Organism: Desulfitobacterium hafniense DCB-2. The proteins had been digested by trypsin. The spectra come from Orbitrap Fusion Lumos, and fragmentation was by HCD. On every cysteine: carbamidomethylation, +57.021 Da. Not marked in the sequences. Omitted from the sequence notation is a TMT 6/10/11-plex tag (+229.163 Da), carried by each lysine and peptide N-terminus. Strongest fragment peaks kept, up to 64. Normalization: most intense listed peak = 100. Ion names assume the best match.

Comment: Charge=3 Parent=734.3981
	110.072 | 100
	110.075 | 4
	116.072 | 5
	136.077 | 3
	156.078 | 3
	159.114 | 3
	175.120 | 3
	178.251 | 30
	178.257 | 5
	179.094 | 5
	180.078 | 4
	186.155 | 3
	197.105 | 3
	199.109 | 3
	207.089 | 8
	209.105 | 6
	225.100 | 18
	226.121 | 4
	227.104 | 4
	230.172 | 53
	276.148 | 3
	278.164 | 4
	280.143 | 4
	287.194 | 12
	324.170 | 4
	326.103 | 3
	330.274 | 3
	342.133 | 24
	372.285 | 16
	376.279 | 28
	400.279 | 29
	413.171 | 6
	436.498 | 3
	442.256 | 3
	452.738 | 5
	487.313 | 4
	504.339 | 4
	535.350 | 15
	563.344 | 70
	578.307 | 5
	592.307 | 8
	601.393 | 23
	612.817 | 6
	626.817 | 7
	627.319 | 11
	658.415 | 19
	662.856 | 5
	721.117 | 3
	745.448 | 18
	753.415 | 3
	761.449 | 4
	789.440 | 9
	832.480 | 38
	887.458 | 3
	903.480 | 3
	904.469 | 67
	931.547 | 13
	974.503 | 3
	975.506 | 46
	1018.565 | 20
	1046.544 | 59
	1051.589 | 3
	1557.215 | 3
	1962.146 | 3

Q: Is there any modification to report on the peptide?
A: No, there is none to report.

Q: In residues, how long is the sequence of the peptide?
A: It has 17 residues.

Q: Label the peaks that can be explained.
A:
376.279 → y1
504.339 → y2
601.393 → y3
658.415 → y4
745.448 → y5
832.480 → y6
931.547 → y7
287.194 → b1
400.279 → b2
563.344 → b3
789.440 → b5
904.469 → b6
975.506 → b7
1046.544 → b8
592.307 → b9(2+)
487.313 → y2-NH3
626.817 → b10-H2O(2+)
372.285 → a2
535.350 → a3
761.449 → a5
197.105 → internal HS-CO
199.109 → internal PE-CO
207.089 → internal HS-H2O
209.105 → internal AH
225.100 → internal HS
226.121 → internal PQ
227.104 → internal PE
280.143 → internal AAH
324.170 → internal HSV
342.133 → internal PED
413.171 → internal PEDA
110.072 → imm. H
136.077 → imm. Y
230.172 → whole tag
627.319 → b10-H2O(2+) M+1

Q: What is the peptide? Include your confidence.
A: GLYPEDAAHSVSSGPQK (confidence 99%)

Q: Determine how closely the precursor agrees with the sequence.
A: m/z calculated: 734.3916. Resulting error: +8.8 ppm.

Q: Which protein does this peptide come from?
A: Major facilitator superfamily MFS_1 (Dhaf_3982, B8FSX9), residues 194 to 210.

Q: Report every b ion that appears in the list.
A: b1, b2, b3, b5, b6, b7, b8 and b9.

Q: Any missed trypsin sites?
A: Count: 0.